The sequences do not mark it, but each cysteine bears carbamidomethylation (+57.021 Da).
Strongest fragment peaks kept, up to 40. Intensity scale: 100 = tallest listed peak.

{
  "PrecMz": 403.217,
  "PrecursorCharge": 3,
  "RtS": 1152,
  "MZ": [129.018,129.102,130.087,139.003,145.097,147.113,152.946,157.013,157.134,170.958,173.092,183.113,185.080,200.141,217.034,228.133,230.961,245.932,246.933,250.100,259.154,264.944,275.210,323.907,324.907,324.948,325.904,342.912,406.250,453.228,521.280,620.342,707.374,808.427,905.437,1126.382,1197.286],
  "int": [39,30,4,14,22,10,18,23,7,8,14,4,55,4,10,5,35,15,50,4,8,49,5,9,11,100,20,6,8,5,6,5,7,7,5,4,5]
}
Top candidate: TALNTSVDMKK (confidence 99%)
Modified residues: none | Explained intensity: 20% | Backbone bonds with an ion: 8 of 10 | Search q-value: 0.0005 | Neutral mass: 1206.629 Da | Order not shown by the fragments: T1-A2, L3-N4
Matched peaks:
129.102	y1-H2O
130.087	y1-NH3
145.097	a2
147.113	y1
173.092	b2
275.210	y2
406.250	y3
453.228	y8-NH3++
521.280	y4
620.342	y5
707.374	y6
808.427	y7
905.437	y8-NH3

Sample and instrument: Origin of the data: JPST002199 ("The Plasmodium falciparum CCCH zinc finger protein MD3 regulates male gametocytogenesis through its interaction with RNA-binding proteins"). Experimental condition: organism: Plasmodium falciparum. Enzymatic digestion was performed using trypsin. The fragmentation method was HCD.